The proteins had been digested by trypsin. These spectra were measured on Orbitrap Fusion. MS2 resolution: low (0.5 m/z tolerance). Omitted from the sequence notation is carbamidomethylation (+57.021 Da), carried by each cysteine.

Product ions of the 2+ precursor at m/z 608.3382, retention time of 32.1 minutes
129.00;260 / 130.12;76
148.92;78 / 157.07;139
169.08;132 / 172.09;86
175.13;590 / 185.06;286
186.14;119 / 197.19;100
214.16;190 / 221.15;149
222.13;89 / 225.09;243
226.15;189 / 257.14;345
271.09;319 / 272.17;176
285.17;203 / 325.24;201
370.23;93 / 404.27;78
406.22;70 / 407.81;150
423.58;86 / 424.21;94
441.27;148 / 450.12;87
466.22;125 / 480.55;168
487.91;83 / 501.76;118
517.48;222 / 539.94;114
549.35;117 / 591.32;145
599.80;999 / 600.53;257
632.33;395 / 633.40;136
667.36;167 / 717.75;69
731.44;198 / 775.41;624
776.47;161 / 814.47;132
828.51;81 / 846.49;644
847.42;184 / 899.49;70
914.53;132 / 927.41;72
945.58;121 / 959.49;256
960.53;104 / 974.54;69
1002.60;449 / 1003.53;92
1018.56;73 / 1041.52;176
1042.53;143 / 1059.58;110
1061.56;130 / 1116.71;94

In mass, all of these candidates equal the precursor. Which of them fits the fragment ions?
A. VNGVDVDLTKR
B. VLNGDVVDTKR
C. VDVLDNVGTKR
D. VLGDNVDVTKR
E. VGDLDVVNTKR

It is A, VNGVDVDLTKR. Matched b and y ion counts: 15 for A, 6 for B, 5 for C, 6 for D and 8 for E.

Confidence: secure
Peak annotations:
599.80 p-H2O++
846.49 y7+
175.13 y1+
1002.60 y9+
632.33 y5+
271.09 b3+
517.48 y4+
285.17 y2-H2O+
731.44 y6+
214.16 b2+
847.42 y7+ iso1
1041.52 b10+
1042.53 b10+ iso1
157.07 y1-H2O+
633.40 y5+ iso1
945.58 y8+
501.76 y9++
197.19 b2-NH3+
1116.71 y10+
370.23 b4+
1003.53 y9+ iso1
828.51 y7-H2O+
404.27 y3+
927.41 y8-H2O+